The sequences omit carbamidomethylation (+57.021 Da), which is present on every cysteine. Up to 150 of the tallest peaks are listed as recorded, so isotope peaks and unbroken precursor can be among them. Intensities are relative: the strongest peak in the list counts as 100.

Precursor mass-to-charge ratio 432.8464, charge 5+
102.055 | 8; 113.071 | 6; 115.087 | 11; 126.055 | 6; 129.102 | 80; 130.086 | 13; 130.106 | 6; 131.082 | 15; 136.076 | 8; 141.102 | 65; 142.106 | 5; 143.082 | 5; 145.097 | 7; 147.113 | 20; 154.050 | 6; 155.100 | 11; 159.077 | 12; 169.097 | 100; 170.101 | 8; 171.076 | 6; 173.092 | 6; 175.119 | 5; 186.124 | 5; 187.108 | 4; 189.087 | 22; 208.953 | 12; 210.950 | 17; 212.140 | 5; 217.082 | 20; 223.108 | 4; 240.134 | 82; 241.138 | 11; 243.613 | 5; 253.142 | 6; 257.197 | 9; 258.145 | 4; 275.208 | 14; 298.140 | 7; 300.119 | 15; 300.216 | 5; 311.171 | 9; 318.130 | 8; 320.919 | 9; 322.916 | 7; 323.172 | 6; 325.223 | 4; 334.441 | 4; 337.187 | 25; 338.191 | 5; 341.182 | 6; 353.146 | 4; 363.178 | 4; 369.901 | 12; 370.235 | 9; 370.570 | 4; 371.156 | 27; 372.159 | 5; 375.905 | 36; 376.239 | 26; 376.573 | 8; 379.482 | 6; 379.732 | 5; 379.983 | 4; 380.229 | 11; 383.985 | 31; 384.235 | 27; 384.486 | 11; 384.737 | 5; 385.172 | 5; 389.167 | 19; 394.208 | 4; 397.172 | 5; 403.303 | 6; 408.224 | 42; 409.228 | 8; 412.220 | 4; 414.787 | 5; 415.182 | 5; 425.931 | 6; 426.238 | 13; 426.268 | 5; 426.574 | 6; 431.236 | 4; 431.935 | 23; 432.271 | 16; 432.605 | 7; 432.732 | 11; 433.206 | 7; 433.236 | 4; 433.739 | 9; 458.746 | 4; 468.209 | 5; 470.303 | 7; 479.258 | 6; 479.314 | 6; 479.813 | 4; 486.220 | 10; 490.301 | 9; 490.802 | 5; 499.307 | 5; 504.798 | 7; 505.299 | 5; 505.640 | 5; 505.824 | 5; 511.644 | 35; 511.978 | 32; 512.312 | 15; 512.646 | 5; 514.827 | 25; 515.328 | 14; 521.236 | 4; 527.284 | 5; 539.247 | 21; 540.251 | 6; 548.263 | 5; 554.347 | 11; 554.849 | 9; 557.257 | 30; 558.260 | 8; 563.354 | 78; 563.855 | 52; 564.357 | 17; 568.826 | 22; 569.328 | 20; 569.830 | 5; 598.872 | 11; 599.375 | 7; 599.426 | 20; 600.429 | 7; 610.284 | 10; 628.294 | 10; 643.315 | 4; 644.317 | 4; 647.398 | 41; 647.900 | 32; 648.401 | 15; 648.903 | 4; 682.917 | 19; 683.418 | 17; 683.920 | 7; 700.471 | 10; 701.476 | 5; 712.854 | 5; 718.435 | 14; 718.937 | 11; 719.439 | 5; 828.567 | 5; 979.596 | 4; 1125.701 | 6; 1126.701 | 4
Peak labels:
mz,ion
147.113,y(1)
275.208,y(2)
403.303,y(3)
599.426,y(5)
300.216,y(5)(2+)
700.471,y(6)
828.567,y(7)
414.787,y(7)(2+)
514.827,y(9)(2+)
1125.701,y(10)
563.354,y(10)(2+)
375.905,y(10)(3+)
598.872,y(11)(2+)
647.398,y(12)(2+)
682.917,y(13)(2+)
718.435,y(14)(2+)
511.644,y(15)(3+)
217.082,b(2)
318.130,b(3)
389.167,b(4)
486.220,b(5)
557.257,b(6)
628.294,b(7)
129.102,y(1)-H2O
130.086,y(1)-NH3
257.197,y(2)-H2O
470.303,y(8)-H2O(2+)
505.824,y(9)-H2O(2+)
554.347,y(10)-H2O(2+)
300.119,b(3)-H2O
371.156,b(4)-H2O
468.209,b(5)-H2O
539.247,b(6)-H2O
610.284,b(7)-H2O
189.087,a(2)
115.087,AA-CO internal
141.102,AP-CO internal
143.082,AA internal
145.097,TA-CO internal
169.097,AP internal
173.092,TA internal
240.134,APA internal
258.145,EK internal
298.140,PAE internal
311.171,APAA internal
325.223,PVK internal
337.187,PAAP internal
341.182,TAPA internal
408.224,PAAPA internal
426.238,PAEK internal
426.268,KTPV internal
479.258,PAAPAA internal
527.284,PAEKT internal
102.055,immonium E
130.106,y(1)-H2O M+1
142.106,AP-CO internal M+1
170.101,AP internal M+1
241.138,APA internal M+1
338.191,PAAP internal M+1
372.159,b(4)-H2O M+1
376.239,y(10)(3+) M+1
376.573,y(10)(3+) M+2
409.228,PAAPA internal M+1
511.978,y(15)(3+) M+1
512.312,y(15)(3+) M+2
512.646,y(15)(3+) M+3
515.328,y(9)(2+) M+1
540.251,b(6)-H2O M+1
554.849,y(10)-H2O(2+) M+1
558.260,b(6) M+1
563.855,y(10)(2+) M+1
564.357,y(10)(2+) M+2
599.375,y(11)(2+) M+1
600.429,y(5) M+1
647.900,y(12)(2+) M+1
648.401,y(12)(2+) M+2
648.903,y(12)(2+) M+3
683.418,y(13)(2+) M+1
683.920,y(13)(2+) M+2
701.476,y(6) M+1
718.937,y(14)(2+) M+1
719.439,y(14)(2+) M+2
1126.701,y(10) M+1
Leading candidate: SETAPAAPAAPAPAEKTPVKKK
Match confidence: 99%
Mods: none
Calculated mass: 2159.1950 Da
From protein: Histone H1.4 (H1-4, P10412)
Position in protein: 2-23
Species: Homo sapiens
Stretches of unproven order: S1-E2, A14-E15, P18-V19

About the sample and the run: Species of origin: Homo sapiens. Sample conditions: strain: K562; material: nuclear fraction; extract: total protein; method: nanoLC-MS/MS Q Exactive Plus, data-dependent. The protease used was trypsin. Ion dissociation was performed by HCD.